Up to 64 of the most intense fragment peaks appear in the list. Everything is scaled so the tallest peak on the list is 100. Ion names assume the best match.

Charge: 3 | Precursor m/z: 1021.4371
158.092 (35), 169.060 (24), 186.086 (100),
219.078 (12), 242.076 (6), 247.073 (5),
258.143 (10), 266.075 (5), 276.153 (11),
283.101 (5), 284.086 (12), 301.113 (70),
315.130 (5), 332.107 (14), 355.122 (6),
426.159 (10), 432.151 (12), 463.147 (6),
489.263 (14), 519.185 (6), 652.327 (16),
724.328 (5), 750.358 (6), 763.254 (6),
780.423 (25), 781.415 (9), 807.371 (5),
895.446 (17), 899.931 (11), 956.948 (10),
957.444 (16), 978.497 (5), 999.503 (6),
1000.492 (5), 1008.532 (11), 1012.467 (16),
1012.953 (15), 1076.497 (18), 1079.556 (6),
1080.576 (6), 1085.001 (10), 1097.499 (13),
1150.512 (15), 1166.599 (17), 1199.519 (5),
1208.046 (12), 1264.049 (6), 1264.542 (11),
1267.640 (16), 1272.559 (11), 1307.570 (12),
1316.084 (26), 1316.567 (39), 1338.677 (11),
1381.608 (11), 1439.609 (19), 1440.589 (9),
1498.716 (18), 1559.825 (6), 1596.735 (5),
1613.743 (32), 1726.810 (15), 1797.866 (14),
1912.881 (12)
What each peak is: 276.153 [y2 +EK]; 1498.716 [y13]; 1613.743 [y14 +D]; 807.371 [y14^2+]; 1726.810 [y15 +I]; 1797.866 [y16 +A]; 1912.881 [y17 +D]; 956.948 [y17^2+]; 1085.001 [y19^2+ +QQ]; 1150.512 [y20^2+ +M]; 1208.046 [y21^2+ +D]; 1272.559 [y22^2+ +E]; 1316.084 [y23^2+ +S]; 1381.608 [y24^2+ +M]; 186.086 [b2 +NA]; 301.113 [b3 +D]; 432.151 [b4 +M]; 519.185 [b5 +S]; 763.254 [b7 +ED]; 258.143 [y2-H2O]; 1596.735 [y14-NH3]; 1012.467 [y18-NH3^2+]; 1076.497 [y19-NH3^2+]; 1199.519 [y21-NH3^2+]; 1264.049 [y22-NH3^2+]; 1307.570 [y23-NH3^2+]; 169.060 [b2-NH3]; 283.101 [b3-H2O]; 284.086 [b3-NH3]; 158.092 [a2]; 219.078 [int. MS]; 247.073 [int. DM]; 315.130 [int. QDA]; 332.107 [int. SED]; 463.147 [int. DMSE]; 957.444 [y17^2+ M+1]; 1264.542 [y22-NH3^2+ M+1]
Candidates, best first:
- NADMSEDMQQDAIDCAAQAMEKYNIEK	99%
Molecular formula: C123H196N34O49S4
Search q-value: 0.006

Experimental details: The protein sample was treated with trypsin for digestion. MS instrument: Q Exactive.